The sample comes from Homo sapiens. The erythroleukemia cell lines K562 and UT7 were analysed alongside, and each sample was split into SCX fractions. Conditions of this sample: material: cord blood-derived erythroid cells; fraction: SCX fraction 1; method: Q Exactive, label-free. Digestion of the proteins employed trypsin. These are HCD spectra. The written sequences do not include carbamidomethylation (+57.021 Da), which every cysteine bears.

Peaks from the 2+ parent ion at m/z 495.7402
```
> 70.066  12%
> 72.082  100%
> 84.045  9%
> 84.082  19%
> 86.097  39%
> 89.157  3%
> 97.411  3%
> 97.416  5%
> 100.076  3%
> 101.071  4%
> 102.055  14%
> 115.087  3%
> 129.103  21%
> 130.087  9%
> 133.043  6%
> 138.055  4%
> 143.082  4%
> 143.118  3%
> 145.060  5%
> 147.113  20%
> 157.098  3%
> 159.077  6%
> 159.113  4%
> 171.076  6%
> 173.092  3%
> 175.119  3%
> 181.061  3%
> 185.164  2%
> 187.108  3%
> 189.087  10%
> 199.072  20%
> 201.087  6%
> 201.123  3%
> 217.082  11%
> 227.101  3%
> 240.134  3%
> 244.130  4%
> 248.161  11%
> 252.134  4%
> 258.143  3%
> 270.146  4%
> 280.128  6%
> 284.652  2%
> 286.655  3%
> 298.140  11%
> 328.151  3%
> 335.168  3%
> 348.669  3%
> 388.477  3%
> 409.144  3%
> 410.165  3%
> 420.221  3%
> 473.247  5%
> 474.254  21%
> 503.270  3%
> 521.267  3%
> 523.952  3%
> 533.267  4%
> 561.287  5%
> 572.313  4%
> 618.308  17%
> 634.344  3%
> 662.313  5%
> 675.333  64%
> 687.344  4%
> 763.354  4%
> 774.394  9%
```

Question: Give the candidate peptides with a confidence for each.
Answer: ESVGGSPQ(+0.98)TK [high]

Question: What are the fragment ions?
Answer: 70.066 = imm P, 72.082 = imm V, 84.045 = imm E-H2O, 84.082 = imm K-NH3, 102.055 = a1, 129.103 = y1-H2O, 130.087 = y1-NH3, 145.060 = internal GS, 147.113 = y1, 157.098 = internal VG, 159.113 = internal SV-CO, 187.108 = internal SV, 189.087 = a2, 199.072 = b2-H2O, 217.082 = b2, 227.101 = internal PQ(+0.98), 244.130 = internal SVG, 248.161 = y2, 298.140 = b3-H2O, 328.151 = internal PQ(+0.98)T, 474.254 = y4, 561.287 = y5, 618.308 = y6, 675.333 = y7, 774.394 = y8

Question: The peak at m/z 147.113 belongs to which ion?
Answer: The peak at m/z 147.113 is y1: the last residue (K), charge 1+.

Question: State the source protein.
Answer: Dematin (DMTN, Q08495), residues 151 to 160.

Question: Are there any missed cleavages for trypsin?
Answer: None.

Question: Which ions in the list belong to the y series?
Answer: y1, y2, y4, y5, y6, y7 and y8.